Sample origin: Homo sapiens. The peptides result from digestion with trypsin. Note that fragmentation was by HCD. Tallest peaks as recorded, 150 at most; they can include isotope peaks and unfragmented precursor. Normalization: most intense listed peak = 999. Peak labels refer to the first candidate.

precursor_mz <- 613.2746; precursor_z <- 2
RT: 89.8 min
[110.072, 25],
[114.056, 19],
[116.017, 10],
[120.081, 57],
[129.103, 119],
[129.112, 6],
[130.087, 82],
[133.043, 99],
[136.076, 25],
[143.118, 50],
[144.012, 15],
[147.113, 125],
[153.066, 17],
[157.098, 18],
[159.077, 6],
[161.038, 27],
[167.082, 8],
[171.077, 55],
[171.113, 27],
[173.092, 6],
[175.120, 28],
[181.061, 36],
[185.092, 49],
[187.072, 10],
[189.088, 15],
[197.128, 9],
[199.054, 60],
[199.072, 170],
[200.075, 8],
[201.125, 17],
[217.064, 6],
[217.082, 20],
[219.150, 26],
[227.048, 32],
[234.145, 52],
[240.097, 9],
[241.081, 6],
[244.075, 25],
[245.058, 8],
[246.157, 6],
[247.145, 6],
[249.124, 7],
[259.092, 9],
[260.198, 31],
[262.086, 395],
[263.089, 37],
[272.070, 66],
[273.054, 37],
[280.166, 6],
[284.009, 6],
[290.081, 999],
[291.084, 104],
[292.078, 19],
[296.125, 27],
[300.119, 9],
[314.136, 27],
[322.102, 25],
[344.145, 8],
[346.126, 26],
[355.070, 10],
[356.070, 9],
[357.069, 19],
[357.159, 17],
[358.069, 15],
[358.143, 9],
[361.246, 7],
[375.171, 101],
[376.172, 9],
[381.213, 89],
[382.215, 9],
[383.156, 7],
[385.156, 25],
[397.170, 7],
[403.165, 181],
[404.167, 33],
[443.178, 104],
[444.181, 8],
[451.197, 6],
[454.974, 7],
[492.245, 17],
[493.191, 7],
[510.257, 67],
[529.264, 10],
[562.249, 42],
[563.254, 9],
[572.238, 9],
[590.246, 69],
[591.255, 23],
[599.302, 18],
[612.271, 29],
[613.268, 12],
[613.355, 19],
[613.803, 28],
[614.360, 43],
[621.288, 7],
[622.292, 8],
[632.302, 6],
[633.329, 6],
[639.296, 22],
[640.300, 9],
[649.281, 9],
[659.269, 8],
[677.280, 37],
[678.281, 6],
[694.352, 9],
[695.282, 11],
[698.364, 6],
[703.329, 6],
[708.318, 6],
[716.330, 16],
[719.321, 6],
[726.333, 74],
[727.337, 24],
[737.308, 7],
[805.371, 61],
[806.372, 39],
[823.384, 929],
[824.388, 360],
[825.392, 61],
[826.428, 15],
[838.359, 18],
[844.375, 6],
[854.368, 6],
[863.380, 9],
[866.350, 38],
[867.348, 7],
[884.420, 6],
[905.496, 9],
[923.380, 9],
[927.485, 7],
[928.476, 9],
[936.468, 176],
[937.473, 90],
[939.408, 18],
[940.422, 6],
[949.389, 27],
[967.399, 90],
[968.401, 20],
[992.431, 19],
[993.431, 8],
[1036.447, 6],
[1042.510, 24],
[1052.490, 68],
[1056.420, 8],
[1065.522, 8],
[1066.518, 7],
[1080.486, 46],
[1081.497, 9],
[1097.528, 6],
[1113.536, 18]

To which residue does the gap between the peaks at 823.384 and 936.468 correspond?
The two peaks differ by 113.084; this matches leucine or isoleucine (L/I), residue mass 113.084.

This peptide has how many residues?
Residue count: 10.

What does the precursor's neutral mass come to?
1224.535 Da. Working: subtract the proton mass 1.00728 from the m/z, then multiply by 2.

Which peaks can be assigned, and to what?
[(147.113, "y(1)"), (234.145, "y(2)"), (381.213, "y(3)"), (510.257, "y(4)"), (639.296, "y(5)"), (726.333, "y(6)"), (823.384, "y(7)"), (936.468, "y(8)"), (290.081, "b(2)"), (403.165, "b(3)"), (129.103, "y(1)-H2O"), (130.087, "y(1)-NH3"), (492.245, "y(4)-H2O"), (621.288, "y(5)-H2O"), (708.318, "y(6)-H2O"), (805.371, "y(7)-H2O"), (272.070, "b(2)-H2O"), (385.156, "b(3)-H2O"), (133.043, "a(1)"), (262.086, "a(2)"), (375.171, "a(3)"), (157.098, "internal PS-CO"), (167.082, "internal PS-H2O"), (185.092, "internal PS"), (189.088, "internal SE-CO"), (199.072, "internal SE-H2O"), (217.082, "internal SE"), (241.081, "internal EE-H2O"), (259.092, "internal EE"), (296.125, "internal PSE-H2O"), (314.136, "internal PSE"), (346.126, "internal SEE"), (443.178, "internal PSEE"), (493.191, "internal SEEF"), (590.246, "internal PSEEF"), (677.280, "internal PSEEFS"), (120.081, "immonium F"), (200.075, "internal SE-H2O+i"), (263.089, "a(2)+i"), (291.084, "b(2)+i"), (376.172, "a(3)+i"), (382.215, "y(3)+i"), (404.167, "b(3)+i"), (444.181, "internal PSEE+i"), (640.300, "y(5)+i"), (678.281, "internal PSEEFS+i"), (727.337, "y(6)+i"), (806.372, "y(7)-H2O+i"), (824.388, "y(7)+i"), (825.392, "y(7)+2i"), (937.473, "y(8)+i")]

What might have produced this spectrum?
{"C(+57.02)EIPSEEFSK": 0.99}

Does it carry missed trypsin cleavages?
The peptide contains none.

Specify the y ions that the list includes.
y1, y2, y3, y4, y5, y6, y7 and y8.

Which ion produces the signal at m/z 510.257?
You are looking at y(4) at m/z 510.257, which corresponds to the last 4 residues (EFSK), charge 1+.